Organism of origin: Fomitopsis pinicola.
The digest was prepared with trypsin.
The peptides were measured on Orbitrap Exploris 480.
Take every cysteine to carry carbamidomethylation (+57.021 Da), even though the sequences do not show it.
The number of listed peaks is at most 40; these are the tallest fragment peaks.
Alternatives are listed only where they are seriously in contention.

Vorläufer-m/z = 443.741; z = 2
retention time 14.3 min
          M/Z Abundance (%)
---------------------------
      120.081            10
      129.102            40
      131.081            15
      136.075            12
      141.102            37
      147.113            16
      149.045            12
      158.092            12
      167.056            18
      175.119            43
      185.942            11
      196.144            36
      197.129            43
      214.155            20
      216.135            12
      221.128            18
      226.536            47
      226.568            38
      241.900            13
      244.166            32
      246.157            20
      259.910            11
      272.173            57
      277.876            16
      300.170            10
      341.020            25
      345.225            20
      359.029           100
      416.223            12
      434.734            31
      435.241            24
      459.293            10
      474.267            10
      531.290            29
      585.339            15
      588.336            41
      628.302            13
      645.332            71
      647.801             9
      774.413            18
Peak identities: 175.119 y(1) +R, 246.157 y(2) +A, 345.225 y(3) +V, 474.267 y(4) +E, 531.290 y(5) +G, 645.332 y(6) +N, 158.092 y(1)-NH3, 628.302 y(6)-NH3, 214.155 a(2), 434.734 precursor-H2O²⁺
ID: QLNGEVAR (prob. 0.99)
Modified residues: none | Formula: C36H63N13O13 | Monoisotopic mass: 885.4668 Da | Intensity explained: 26% | Bonds covered: 6 of 7 | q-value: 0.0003 | Source protein: Protein kinase domain-containing protein (FOMPIDRAFT_1154493, S8ESK7) | Residues: 114-121 | Observed mass: 885.467 Da